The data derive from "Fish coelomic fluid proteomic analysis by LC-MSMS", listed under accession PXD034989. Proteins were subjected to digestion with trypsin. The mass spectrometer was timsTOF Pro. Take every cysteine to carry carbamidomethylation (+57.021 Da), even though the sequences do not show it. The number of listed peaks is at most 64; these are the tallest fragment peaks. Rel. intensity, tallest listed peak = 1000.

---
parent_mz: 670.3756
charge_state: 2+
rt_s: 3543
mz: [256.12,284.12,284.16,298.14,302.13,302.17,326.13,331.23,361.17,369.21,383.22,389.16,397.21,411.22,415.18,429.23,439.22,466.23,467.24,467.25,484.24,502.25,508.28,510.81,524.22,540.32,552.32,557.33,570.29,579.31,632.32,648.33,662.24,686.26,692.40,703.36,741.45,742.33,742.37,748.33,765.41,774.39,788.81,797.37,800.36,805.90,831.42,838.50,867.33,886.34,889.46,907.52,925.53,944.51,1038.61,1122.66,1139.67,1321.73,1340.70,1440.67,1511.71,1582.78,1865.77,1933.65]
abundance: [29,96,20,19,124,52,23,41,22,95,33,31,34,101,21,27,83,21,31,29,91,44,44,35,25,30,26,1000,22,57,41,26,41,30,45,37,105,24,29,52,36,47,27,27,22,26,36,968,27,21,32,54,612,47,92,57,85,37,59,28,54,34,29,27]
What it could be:
1. AETLSPAIPEALK, secure, 99%
Formula: C60H102N14O20
Error: -2.1 ppm
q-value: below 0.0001
Stretches of unproven order: A1-E2, A7-I8, P9-E10, A11-K13
Peak assignments:
  331.23 y3
  557.33 y5
  741.45 y7
  838.50 y8
  925.53 y9
  1038.61 y10
  1139.67 y11
  302.13 b3
  502.25 b5
  907.52 y9-H2O
  510.81 y10-H2O++
  284.12 b3-H2O
  397.21 b4-H2O
  484.24 b5-H2O
  765.41 b8-H2O
  298.14 int(PEA)
  369.21 int(LSPA)
  411.22 int(AIPE)
  508.28 int(PAIPE)
  579.31 int(PAIPEA)